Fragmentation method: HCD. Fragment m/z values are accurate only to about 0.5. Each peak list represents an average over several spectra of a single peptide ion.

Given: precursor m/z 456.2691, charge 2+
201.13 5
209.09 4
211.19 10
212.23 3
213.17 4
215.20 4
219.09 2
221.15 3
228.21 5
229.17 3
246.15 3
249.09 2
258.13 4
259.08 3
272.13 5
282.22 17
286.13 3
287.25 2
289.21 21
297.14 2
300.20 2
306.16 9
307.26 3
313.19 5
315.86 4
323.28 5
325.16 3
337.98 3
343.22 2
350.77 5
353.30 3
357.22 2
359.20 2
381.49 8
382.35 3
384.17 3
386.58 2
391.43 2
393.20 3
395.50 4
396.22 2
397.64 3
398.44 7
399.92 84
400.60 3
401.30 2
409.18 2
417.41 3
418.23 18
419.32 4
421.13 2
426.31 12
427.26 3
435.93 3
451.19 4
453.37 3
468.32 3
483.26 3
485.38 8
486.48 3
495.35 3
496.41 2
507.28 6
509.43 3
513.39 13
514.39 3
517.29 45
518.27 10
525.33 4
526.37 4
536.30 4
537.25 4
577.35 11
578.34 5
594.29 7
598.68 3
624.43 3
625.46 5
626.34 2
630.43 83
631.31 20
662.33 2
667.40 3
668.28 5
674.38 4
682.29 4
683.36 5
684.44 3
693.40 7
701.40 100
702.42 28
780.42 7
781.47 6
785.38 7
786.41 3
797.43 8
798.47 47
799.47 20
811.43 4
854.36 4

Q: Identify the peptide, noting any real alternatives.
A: IPALVENR
ID confidence: high, 99%

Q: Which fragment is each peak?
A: 211.19 (b2), 272.13 (y2-NH3), 282.22 (b3), 289.21 (y2), 399.92 (y7(2+)), 418.23 (y3), 419.32 (y3 isotope), 517.29 (y4), 518.27 (y4 isotope), 630.43 (y5), 631.31 (y5 isotope), 683.36 (y6-H2O), 701.40 (y6), 702.42 (y6 isotope), 780.42 (y7-H2O), 798.47 (y7), 799.47 (y7 isotope)

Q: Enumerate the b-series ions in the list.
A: b2 and b3.

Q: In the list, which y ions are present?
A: y2, y3, y4, y5, y6 and y7.

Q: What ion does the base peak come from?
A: At m/z 701.40 the ion is y6, which denotes the last 6 residues (ALVENR), charge 1+.